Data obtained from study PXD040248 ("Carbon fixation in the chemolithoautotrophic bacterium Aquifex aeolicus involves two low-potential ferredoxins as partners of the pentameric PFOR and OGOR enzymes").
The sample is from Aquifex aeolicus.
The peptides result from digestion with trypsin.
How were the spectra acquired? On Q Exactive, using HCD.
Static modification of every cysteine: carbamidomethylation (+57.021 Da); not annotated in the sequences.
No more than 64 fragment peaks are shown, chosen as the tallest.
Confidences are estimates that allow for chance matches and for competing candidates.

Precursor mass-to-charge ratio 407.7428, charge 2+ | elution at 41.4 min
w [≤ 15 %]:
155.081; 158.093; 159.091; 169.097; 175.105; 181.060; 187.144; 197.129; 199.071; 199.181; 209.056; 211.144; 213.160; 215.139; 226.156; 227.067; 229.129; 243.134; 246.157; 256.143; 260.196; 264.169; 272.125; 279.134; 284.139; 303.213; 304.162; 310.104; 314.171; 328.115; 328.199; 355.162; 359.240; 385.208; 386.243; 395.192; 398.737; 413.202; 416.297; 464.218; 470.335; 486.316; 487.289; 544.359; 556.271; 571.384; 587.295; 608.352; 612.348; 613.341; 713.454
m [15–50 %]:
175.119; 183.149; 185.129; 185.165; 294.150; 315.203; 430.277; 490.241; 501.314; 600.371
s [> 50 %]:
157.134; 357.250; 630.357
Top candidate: AIEAALAR
Certainty: secure, 99%
Modified residues: none
Theoretical neutral mass: 813.4709 Da
Intensity explained: 46%
Bonds covered: 6 of 7
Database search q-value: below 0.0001
Taxon: Aquifex aeolicus
Neutral mass: 813.471 Da
Explained peaks: 157.13 a2, 158.09 y1-NH3, 175.12 y1, 185.13 b2, 215.14 IE-CO internal, 229.13 y2-NH3, 243.13 IE internal, 246.16 y2, 272.13 EAA internal, 314.17 b3, 359.24 y3, 385.21 b4, 398.74 precursor-H2O²⁺, 430.28 y4, 501.31 y5, 612.35 y6-H2O, 630.36 y6